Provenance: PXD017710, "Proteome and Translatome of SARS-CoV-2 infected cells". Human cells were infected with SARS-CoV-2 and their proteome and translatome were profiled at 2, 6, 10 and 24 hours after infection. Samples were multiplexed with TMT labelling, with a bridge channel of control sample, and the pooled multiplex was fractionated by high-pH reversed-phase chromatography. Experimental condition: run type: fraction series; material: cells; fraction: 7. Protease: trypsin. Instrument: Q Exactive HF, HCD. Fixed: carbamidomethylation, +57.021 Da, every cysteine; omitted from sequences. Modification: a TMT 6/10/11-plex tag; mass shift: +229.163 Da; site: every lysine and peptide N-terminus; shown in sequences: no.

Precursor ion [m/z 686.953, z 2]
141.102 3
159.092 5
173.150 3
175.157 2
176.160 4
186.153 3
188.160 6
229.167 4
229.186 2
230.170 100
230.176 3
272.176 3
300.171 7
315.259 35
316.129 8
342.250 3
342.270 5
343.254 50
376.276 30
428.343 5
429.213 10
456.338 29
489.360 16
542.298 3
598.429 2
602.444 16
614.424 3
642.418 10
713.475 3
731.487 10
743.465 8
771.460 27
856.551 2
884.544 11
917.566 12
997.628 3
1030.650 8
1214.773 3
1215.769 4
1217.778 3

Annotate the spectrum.
159.092 is imm. W | 230.170 is whole tag | 272.176 is IW-CO internal | 300.171 is IW internal | 315.259 is a1 | 316.129 is WE internal | 343.254 is b1 | 376.276 is y1 | 428.343 is a2 | 429.213 is IWE internal | 456.338 is b2 | 489.360 is y2 | 542.298 is IWEL internal | 602.444 is y3 | 614.424 is a3 | 642.418 is b3 | 713.475 is y4-H2O | 731.487 is y4 | 743.465 is a4 | 771.460 is b4 | 856.551 is a5 | 884.544 is b5 | 917.566 is y5 | 997.628 is b6 | 1030.650 is y6

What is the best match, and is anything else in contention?
IIWELIK
Assignment confidence: 99%

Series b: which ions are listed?
b1, b2, b3, b4, b5 and b6.

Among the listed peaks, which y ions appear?
y1, y2, y3, y4, y5 and y6.